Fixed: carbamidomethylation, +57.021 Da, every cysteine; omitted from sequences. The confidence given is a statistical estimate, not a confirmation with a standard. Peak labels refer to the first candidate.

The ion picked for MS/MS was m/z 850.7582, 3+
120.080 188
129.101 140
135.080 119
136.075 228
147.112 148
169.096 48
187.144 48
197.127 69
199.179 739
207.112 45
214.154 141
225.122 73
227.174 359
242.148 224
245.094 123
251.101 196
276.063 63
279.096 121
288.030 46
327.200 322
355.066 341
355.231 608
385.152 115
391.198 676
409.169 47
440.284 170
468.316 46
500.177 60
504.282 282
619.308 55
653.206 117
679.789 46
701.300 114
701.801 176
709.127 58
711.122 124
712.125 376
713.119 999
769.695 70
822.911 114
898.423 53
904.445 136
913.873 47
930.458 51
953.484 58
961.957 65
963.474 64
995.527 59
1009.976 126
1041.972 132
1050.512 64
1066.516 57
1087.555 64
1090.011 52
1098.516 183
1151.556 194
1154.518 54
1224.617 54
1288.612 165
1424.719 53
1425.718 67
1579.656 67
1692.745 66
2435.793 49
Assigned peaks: 147.112 y1; 391.198 y3; 504.282 y4; 619.308 y5; 1050.512 y10; 1151.556 y11; 1288.612 y12; 822.911 y16++; 904.445 y17++; 961.957 y18++; 1041.972 y19++; 1098.516 y20++; 227.174 b2; 355.231 b3; 468.316 b4; 129.101 y1-H2O; 327.200 y3-CH4SO; 440.284 y4-CH4SO; 1087.555 y11-CH4SO; 1224.617 y12-CH4SO; 1009.976 y19-CH4SO++; 1066.516 y20-CH4SO++; 1090.011 y20-NH3++; 199.179 a2; 214.154 internal-LQ-CO; 242.148 internal-LQ; 245.094 internal-PM[Oxidation]; 251.101 internal-DY-CO; 276.063 internal-CD; 279.096 internal-DY; 136.075 immonium Y
Potential peptides:
  LLQLCDYGVSLHTSSSGLDLPM[Oxidation]K [99%]
PTMs: oxidation on M22
Molecular formula: C110H180N28O37S2
Explained intensity: 60%
Cleavages seen: 13 of 22
Protein's organism: Saccharomyces cerevisiae
Precursor neutral mass: 2549.253 Da
Order not shown by the fragments: G8-L11, S14-L18, P21-M22

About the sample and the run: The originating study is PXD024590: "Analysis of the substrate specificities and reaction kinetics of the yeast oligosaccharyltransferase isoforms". Sample source (organism): Saccharomyces cerevisiae. Recorded for this sample: strain: BY4742 derivative; material: purified oligosaccharyltransferase complex; genotype: OST3 complex only (ost6 deletion, OST3 overexpression, OST4-1D4 tag); extract: tryptic peptides, EndoH deglycosylated. The proteins underwent trypsin digestion. Fragmentation by HCD; spectra measured on Q Exactive.